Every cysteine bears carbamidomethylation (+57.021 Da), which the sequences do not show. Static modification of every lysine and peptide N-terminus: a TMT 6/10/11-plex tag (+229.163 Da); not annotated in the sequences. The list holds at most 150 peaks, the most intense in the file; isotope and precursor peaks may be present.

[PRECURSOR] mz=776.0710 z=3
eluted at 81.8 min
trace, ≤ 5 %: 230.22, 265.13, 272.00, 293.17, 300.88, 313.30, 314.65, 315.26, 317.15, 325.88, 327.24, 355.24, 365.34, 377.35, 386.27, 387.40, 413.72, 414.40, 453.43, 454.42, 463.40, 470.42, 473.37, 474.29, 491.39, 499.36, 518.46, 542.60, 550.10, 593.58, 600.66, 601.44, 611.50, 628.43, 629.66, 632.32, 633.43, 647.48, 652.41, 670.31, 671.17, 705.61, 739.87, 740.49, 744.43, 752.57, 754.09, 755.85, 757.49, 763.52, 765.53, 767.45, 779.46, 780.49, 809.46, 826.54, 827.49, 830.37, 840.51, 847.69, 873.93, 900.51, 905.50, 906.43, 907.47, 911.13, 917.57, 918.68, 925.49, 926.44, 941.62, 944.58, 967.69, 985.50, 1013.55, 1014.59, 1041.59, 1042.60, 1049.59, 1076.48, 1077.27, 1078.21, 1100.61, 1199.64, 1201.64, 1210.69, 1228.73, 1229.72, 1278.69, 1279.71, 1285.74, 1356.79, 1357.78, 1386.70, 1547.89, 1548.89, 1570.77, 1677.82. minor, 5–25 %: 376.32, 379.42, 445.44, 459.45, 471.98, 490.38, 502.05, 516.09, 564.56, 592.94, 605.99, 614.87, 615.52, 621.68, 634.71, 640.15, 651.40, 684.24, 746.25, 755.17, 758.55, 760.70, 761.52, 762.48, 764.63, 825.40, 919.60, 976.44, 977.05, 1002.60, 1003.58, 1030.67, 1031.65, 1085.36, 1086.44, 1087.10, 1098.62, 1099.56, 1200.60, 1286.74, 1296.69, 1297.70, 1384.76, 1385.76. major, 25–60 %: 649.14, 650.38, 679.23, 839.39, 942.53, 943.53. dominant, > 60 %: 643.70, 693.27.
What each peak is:
* 376.32 = y1
* 490.38 = y2
* 650.38 = y3
* 779.46 = y4
* 942.53 = y5
* 1041.59 = y6
* 1098.62 = y7
* 1199.64 = y8
* 1296.69 = y9
* 649.14 = y9^2+
* 705.61 = y10^2+
* 628.43 = b3
* 757.49 = b4
* 379.42 = b4^2+
* 917.57 = b5
* 459.45 = b5^2+
* 1030.67 = b6
* 516.09 = b6^2+
* 564.56 = b7^2+
* 1228.73 = b8
* 614.87 = b8^2+
* 1285.74 = b9
* 643.70 = b9^2+
* 1384.76 = b10
* 693.27 = b10^2+
* 1547.89 = b11
* 839.39 = b12^2+
* 976.44 = b14^2+
* 473.37 = y2-NH3
* 761.52 = y4-H2O
* 925.49 = y5-NH3
* 1013.55 = b6-NH3
* 1002.60 = a6
* 634.71 = b9-H2O^2+ or b9-NH3^2+
* 377.35 = y1 M+1
* 474.29 = y2-NH3 M+1
* 491.39 = y2 M+1
* 651.40 = y3 M+1
* 926.44 = y5-NH3 M+1
* 943.53 = y5 M+1
* 1014.59 = b6-NH3 M+1
* 1031.65 = b6 M+1
Possible sequences:
* RLEECLPTGVYECNK - confident
Molecular formula: C94[13C]8H166N24[15N]2O31S2
Theoretical neutral mass: 2325.1863 Da
Backbone bonds with an ion: 12 of 14
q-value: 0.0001

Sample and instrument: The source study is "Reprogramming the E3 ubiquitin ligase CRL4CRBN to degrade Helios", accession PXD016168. Origin (species): Homo sapiens. Recorded for this sample: run type: fraction series; strain: Jurkat; material: cells; health: T-cell acute lymphoblastic leukemia cell line; time: 4 hours; tmt channels: vehicle (DMSO) x3, ALV1 1 µM, ALV2 1 µM; fraction: 8. Cleaved with trypsin. Data were collected with CID fragmentation on Orbitrap Fusion Lumos. Fragment masses are of low resolution, good to about 0.5 m/z.